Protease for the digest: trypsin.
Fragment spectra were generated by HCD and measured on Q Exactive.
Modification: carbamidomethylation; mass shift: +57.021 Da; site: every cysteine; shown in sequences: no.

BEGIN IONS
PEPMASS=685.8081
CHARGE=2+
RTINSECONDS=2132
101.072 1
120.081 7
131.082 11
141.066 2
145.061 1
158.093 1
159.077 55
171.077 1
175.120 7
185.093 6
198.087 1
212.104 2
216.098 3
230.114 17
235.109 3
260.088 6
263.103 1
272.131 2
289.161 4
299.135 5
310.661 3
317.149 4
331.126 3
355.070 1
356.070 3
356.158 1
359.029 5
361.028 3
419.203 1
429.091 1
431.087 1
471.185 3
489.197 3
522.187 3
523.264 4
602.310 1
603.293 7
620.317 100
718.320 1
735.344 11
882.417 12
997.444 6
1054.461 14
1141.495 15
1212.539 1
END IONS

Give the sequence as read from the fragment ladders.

Precursor m/z 685.8081 at 2+ works out to 1369.602 Da neutral mass.

Series: y; read from: C-terminus; start: water plus a proton (19.018):
y1 175.120: +156.102 = R
y2 289.161: +114.041 = N
y4 523.264: +234.103 = tentatively A + Y, or F + S, or H + P, order unknown
y5 620.317: +97.053 = P
y6 735.344: +115.027 = D
y7 882.417: +147.073 = F
y8 997.444: +115.027 = D
y9 1054.461: +57.017 = G
y10 1141.495: +87.034 = S
y11 1212.539: +71.044 = A
Step from the last y ion to MH+: 158.07 = tentatively A + S, or G + T, order unknown

Here is the b series, read from the N-terminus and starting from a proton (1.007):
b2 159.077: +158.070 = tentatively A + S, or G + T, order unknown
b3 230.114: +71.037 = A
b4 317.149: +87.035 = S
b6 489.197: +172.048 = tentatively D + G, order unknown

Together the steps give [158.070]ASGDFDP[234.103]NR, with each open stretch written as its mass.

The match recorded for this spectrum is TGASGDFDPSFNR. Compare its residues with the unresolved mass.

The gap of 158.070 is TG, calculated 158.069.
The gap of 234.103 is SF, calculated 234.100.
Its calculated mass is 1369.590 Da, and the precursor gives 1369.602.

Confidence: 0.99
What each peak is:
* 175.120 = y1
* 289.161 = y2
* 523.264 = y4
* 620.317 = y5
* 735.344 = y6
* 882.417 = y7
* 997.444 = y8
* 1054.461 = y9
* 1141.495 = y10
* 1212.539 = y11
* 159.077 = b2
* 230.114 = b3
* 317.149 = b4
* 489.197 = b6
* 158.093 = y1-17
* 419.203 = y3-17
* 602.310 = y5-18
* 603.293 = y5-17
* 718.320 = y6-17
* 141.066 = b2-18
* 212.104 = b3-18
* 299.135 = b4-18
* 356.158 = b5-18
* 471.185 = b6-18
* 131.082 = a2
* 145.061 = int(SG)
* 185.093 = int(PS)
* 198.087 = int(GAS-18)
* 216.098 = int(GAS)
* 235.109 = int(SF)
* 260.088 = int(SGD)
* 263.103 = int(DF)
* 331.126 = int(ASGD)
* 120.081 = F immonium